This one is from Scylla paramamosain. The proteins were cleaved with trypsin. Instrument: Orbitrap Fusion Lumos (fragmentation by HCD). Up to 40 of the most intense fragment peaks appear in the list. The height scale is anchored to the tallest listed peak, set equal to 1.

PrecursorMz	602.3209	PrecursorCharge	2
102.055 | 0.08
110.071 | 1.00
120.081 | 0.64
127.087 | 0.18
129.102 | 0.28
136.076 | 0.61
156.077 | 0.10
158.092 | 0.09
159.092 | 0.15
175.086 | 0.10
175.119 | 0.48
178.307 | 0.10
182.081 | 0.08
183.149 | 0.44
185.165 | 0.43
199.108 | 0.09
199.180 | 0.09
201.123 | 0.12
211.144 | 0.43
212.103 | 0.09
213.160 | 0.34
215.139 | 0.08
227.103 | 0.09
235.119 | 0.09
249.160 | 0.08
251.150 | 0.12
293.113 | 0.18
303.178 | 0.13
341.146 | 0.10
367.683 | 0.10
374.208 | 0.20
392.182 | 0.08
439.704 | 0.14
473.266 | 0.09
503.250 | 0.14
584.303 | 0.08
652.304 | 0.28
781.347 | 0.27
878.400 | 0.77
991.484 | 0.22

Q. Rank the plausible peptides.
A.
- LVLPENFSER	near certain, 99%

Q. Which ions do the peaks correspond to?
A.
102.055: imm E
120.081: imm F
158.092: y1-NH3
175.119: y1
185.165: a2
213.160: b2
341.146: internal PEN
439.704: y7^2
652.304: y5
781.347: y6
878.400: y7
991.484: y8

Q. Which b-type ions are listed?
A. b2.

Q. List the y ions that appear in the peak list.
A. y1, y5, y6, y7 and y8.